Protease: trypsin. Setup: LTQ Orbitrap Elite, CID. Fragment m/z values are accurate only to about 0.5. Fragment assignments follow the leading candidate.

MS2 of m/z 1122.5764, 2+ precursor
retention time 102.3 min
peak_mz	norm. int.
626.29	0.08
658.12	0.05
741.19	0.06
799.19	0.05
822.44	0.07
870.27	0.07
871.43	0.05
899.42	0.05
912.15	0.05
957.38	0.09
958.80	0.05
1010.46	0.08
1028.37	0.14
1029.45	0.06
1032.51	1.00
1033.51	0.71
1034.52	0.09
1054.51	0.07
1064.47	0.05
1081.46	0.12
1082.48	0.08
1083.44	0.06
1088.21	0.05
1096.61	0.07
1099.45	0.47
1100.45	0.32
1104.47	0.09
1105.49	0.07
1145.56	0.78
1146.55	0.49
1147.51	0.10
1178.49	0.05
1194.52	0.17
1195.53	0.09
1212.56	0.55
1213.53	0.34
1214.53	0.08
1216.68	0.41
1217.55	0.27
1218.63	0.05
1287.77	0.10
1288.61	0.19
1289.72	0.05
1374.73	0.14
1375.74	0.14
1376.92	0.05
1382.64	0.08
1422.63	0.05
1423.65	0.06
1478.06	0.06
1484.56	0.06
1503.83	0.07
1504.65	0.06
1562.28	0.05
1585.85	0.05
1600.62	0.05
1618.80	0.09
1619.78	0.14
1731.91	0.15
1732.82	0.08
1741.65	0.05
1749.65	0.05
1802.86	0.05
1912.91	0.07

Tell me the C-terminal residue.
Lysine (K)

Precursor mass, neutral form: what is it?
First m/z − 1.00728, then × 2: 2243.138 Da.

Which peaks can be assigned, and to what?
y6+ (822.44); y8+ (1032.51); y9+ (1145.56); y10+ (1216.68); y11+ (1287.77); y12+ (1374.73); y13+ (1503.83); y14+ (1618.80); y15+ (1731.91); y16+ (1802.86); b6+ (626.29); b8+ (870.27); b9+ (957.38); b10+ (1028.37); b11+ (1099.45); b12+ (1212.56); b14+ (1422.63); b15+ (1585.85); b10-H2O+ (1010.46); b11-H2O+ (1081.46); b12-H2O+ (1194.52); b8+ M+1 (871.43); b10+ M+1 (1029.45); y8+ M+1 (1033.51); b11+ M+1 (1100.45); y9+ M+1 (1146.55); b12+ M+1 (1213.53); y10+ M+1 (1217.55); y12+ M+1 (1375.74); y13+ M+1 (1504.65); y15+ M+1 (1732.82)

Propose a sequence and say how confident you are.
AEQLALDESAALPIYYYVSK - secure, 99%

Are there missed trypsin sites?
No missed sites.

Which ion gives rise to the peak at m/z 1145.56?
mz=1145.56; ion=y9+; description=the last 9 residues (LPIYYYVSK), charge 1+

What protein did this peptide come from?
Peptide ABC transporter substrate-binding protein (A4A59_30785, A0A154IB20, Rhizobium leguminosarum), residues 480 to 499; it is shared, with other genes numbering 20.

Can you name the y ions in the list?
y6, y8, y9, y10, y11, y12, y13, y14, y15 and y16.